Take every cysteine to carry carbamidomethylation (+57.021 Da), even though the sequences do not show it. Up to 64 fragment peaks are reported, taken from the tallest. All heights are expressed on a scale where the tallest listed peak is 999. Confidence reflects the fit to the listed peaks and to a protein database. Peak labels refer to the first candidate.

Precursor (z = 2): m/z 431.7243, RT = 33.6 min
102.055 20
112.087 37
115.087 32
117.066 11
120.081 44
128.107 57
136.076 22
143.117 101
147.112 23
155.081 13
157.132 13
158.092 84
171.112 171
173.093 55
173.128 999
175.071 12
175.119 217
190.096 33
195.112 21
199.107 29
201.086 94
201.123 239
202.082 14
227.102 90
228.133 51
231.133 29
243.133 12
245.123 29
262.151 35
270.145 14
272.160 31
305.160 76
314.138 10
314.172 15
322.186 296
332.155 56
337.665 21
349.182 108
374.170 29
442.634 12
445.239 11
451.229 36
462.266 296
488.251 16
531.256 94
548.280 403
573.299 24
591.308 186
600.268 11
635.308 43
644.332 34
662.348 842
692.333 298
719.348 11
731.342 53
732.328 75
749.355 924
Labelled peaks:
175.119 → y1
322.186 → y2
451.229 → y3
548.280 → y4
635.308 → y5
692.333 → y6
749.355 → y7
171.112 → b2
228.133 → b3
158.092 → y1-NH3
305.160 → y2-NH3
531.256 → y4-NH3
337.665 → y6-H2O²⁺
731.342 → y7-H2O
732.328 → y7-NH3
143.117 → a2
199.107 → internal PE-CO
202.082 → internal GGS
227.102 → internal PE
374.170 → internal PEF
102.055 → immonium E
112.087 → immonium R-NH3
120.081 → immonium F
What it could be: {"LGGSPEFR": "99%"}
Chemical formula: C38H59N11O12 | Calculated mass: 861.4345 Da | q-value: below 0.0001 | Order not shown by the fragments: none

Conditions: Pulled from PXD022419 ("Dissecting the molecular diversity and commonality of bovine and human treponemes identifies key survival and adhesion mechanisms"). Experimental condition: material: cell pellet. The peptides come from proteins digested with trypsin. Data acquired on Q Exactive.